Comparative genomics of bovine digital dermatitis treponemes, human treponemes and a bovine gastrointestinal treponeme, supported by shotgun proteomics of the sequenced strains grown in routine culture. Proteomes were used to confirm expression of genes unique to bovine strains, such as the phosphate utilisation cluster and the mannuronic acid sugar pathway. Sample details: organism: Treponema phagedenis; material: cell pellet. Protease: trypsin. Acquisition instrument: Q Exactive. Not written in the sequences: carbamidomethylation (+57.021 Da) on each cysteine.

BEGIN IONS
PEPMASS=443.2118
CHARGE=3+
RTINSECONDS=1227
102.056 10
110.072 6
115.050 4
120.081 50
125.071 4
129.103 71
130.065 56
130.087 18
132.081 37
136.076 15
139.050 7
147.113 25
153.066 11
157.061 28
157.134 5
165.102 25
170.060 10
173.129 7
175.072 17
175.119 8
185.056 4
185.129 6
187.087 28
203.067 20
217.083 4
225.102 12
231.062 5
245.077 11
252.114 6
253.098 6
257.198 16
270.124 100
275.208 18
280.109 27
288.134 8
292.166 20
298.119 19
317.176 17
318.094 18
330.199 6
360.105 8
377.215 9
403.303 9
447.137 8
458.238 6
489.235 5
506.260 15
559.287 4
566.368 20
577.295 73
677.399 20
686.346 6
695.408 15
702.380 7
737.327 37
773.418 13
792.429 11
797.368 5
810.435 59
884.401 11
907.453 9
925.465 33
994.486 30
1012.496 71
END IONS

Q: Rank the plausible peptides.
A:
#1 EWSDDEYKKK | very strong

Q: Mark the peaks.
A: {"a1+": 102.056, "y1-H2O+": 129.103, "y1-NH3+": 130.087, "imm(Y)": 136.076, "y1+": 147.113, "y2-H2O+": 257.198, "y2+": 275.208, "a2+": 288.134, "b2-H2O+": 298.119, "internal SDD": 318.094, "internal DDE": 360.105, "y3+": 403.303, "internal SDDE": 447.137, "y4+": 566.368, "y5-H2O+": 677.399, "y5+": 695.408, "y6-H2O+": 792.429, "y6+": 810.435, "y7-H2O+": 907.453, "y7+": 925.465, "y8-H2O+": 994.486, "y8+": 1012.496}

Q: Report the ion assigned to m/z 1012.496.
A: m/z 1012.496: y8+, the last 8 residues (SDDEYKKK), charge 1+.